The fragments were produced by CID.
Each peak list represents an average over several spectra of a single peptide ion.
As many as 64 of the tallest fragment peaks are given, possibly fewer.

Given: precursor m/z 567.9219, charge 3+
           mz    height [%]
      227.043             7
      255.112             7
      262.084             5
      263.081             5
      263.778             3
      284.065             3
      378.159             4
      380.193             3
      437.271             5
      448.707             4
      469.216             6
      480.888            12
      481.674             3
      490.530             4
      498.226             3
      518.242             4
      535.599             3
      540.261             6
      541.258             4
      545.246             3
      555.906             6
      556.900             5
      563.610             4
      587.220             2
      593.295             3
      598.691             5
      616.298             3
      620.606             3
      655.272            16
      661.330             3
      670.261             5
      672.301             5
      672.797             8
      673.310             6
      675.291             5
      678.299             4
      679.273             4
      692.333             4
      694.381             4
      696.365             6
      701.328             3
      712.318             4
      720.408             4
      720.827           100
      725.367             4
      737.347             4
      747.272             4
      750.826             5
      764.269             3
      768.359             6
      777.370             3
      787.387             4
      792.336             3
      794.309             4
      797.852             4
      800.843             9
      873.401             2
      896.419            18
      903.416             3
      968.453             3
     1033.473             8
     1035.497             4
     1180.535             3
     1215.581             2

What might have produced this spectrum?
TC(cam)PYFHQLDAMYR
Confidence in the match: confident, 99%

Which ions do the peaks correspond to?
469.216 → y3+
540.261 → y4+
655.272 → y5+
768.359 → y6+
896.419 → y7+
448.707 → y7++
1033.473 → y8+
1180.535 → y9+
672.301 → y10++
720.827 → y11++
480.888 → y11+++
800.843 → y12++
262.084 → b2+
712.318 → y11-NH3++
792.336 → y12-NH3++
545.246 → int(PYFH)